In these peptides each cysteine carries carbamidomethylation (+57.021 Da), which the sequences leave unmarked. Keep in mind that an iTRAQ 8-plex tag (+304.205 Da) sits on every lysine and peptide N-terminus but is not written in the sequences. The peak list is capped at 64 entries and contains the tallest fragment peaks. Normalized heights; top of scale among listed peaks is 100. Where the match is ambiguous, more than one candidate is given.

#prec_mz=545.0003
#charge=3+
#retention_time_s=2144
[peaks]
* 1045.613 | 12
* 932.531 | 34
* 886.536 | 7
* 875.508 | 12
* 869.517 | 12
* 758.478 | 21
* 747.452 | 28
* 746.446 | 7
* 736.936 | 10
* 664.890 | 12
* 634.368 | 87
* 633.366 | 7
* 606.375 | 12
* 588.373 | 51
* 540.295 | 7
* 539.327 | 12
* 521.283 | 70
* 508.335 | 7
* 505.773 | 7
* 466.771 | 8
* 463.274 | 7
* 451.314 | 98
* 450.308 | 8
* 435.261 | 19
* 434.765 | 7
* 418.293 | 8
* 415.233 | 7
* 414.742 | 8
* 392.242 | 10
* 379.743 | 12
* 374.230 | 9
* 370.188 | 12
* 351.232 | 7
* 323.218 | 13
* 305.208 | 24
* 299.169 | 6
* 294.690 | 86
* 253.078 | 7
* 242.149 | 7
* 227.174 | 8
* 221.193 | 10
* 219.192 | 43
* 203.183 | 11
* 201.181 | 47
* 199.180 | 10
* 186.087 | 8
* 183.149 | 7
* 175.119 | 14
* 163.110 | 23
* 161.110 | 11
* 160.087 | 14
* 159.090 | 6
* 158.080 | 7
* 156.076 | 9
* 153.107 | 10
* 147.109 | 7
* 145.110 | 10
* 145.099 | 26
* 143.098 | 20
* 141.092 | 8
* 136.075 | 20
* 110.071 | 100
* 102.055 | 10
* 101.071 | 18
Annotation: 451.314 [y1 +K]; 588.373 [y2 +H]; 294.690 [y2++]; 351.232 [y3++ +L]; 758.478 [y4 +G]; 379.743 [y4++]; 886.536 [y5 +Q]; 392.242 [b1 +S]; 521.283 [b2 +E]; 634.368 [b3 +I]; 747.452 [b4 +I]; 875.508 [b5 +Q]; 932.531 [b6 +G]; 1045.613 [b7 +L]; 869.517 [y5-NH3]; 435.261 [y5-NH3++]; 606.375 [a3]; 539.327 [parent-NH3+++]; 186.087 [internal QG]; 199.180 [internal II-CO]; 227.174 [internal II]; 242.149 [internal IQ]; 299.169 [internal IQG]; 101.071 [Q immonium]; 102.055 [E immonium]; 110.071 [H immonium]
Likeliest peptide: SEIIQGLHK 0.99
Mods: only the fixed ones
Chemical formula: C59[13C]14H125N19[15N]2O20
Precursor mass error: -1.8 ppm
Bond coverage: 8 of 8
Organism: Penaeus vannamei
Precursor neutral mass: 1631.979 Da
Order taken from the database: none

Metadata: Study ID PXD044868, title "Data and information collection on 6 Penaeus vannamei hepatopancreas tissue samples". organism=Penaeus vannamei. The sample: material: hepatopancreas; treatment: white spot syndrome virus infection; time: 12 h post infection. Peptides were generated by digestion with trypsin. The data come from Q Exactive HF.